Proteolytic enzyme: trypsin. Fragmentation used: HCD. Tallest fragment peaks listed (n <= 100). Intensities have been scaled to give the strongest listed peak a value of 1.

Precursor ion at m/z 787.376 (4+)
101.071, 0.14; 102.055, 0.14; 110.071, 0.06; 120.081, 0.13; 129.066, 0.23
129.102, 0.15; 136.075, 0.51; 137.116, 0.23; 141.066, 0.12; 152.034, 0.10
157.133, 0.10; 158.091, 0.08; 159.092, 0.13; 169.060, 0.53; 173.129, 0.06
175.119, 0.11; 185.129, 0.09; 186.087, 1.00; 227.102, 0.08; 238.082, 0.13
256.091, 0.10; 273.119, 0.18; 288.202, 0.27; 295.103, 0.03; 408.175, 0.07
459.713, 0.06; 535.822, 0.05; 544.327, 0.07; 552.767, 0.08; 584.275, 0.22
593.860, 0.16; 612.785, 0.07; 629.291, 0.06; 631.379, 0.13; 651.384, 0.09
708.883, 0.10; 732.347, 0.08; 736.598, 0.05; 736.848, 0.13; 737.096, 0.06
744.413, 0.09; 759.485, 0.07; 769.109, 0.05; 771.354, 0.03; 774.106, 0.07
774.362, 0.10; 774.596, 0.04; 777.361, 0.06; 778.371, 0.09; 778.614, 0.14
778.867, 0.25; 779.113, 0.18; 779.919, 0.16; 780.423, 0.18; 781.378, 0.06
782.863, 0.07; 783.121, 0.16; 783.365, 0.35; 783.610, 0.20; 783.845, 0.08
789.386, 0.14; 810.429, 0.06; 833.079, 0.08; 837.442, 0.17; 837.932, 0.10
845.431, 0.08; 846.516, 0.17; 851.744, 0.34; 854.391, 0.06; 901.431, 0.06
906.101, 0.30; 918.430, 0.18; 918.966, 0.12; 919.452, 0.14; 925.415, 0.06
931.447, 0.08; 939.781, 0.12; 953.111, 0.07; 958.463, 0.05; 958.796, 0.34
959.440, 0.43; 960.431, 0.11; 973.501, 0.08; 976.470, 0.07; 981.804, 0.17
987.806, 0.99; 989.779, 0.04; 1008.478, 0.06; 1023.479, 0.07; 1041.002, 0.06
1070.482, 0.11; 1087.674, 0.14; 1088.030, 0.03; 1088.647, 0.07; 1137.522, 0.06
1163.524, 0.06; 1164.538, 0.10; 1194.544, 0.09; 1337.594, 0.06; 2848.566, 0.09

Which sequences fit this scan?
GQSGTYGC(cam)RVEDYDAADDVQLSKTLELR
ID confidence: confident, 99%
Other possibilities: none found

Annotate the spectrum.
101.071 -> imm. Q, 102.055 -> imm. E, 136.075 -> imm. Y, 158.091 -> a2, 169.060 -> b2-NH3, 175.119 -> y1, 186.087 -> b2, 256.091 -> b3-NH3, 273.119 -> b3, 288.202 -> y2, 535.822 -> y9-NH3 2+, 544.327 -> y9 2+, 593.860 -> y10 2+, 631.379 -> y5, 651.384 -> y11 2+, 708.883 -> y12 2+, 744.413 -> y13 2+, 759.485 -> y6, 779.919 -> y14 2+, 780.423 -> y14 2+ isotope, 782.863 -> precursor-H2O 4+, 783.121 -> precursor-NH3 4+, 783.365 -> precursor-NH3 4+ isotope, 783.610 -> precursor-NH3 4+ 2nd isotope, 837.442 -> y15 2+, 846.516 -> y7, 851.744 -> y22 3+, 906.101 -> y23 3+, 918.966 -> y16 2+, 939.781 -> y24 3+, 958.796 -> y25 3+, 976.470 -> y17 2+, 987.806 -> y26 3+, 1041.002 -> y18 2+

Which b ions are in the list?
b2 and b3.

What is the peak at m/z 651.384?
The m/z 651.384 peak is y11 2+, meaning the last 11 residues (DVQLSKTLELR), charge 2+.